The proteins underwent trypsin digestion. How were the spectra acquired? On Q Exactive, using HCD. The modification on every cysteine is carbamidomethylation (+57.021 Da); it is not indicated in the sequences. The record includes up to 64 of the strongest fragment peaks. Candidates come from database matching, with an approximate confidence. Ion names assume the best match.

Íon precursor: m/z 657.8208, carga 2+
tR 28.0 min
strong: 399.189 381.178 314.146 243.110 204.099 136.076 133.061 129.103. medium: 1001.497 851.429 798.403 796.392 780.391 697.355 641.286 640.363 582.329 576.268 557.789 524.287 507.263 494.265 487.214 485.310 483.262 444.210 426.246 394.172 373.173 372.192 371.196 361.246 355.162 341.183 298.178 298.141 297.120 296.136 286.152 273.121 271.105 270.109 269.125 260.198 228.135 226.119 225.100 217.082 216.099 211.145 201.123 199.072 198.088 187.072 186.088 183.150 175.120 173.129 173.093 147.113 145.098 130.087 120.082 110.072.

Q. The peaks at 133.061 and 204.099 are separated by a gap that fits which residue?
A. The residue matching the gap of 71.038 is alanine (A), residue mass 71.037.

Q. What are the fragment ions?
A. 133.061 = y1 +N, 204.099 = y2 +A, 576.268 = y6, 1001.497 = y10, 186.088 = b2 +AN, 243.110 = b3 +G, 314.146 = b4 +A, 524.287 = b6 +PI, 796.392 = b9 +SQG, 187.072 = y2-17, 225.100 = b3-18, 296.136 = b4-18, 297.120 = b4-17, 394.172 = b5-17, 507.263 = b6-17, 286.152 = a4, 226.119 = int GAP, 273.121 = int SQG, 298.178 = int PIS, 372.192 = int SQGV, 373.173 = int GVDT, 483.262 = int PISQG, 582.329 = int PISQGV

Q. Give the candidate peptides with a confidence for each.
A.
- ANGAPISQGVDTAN (confidence 0.98)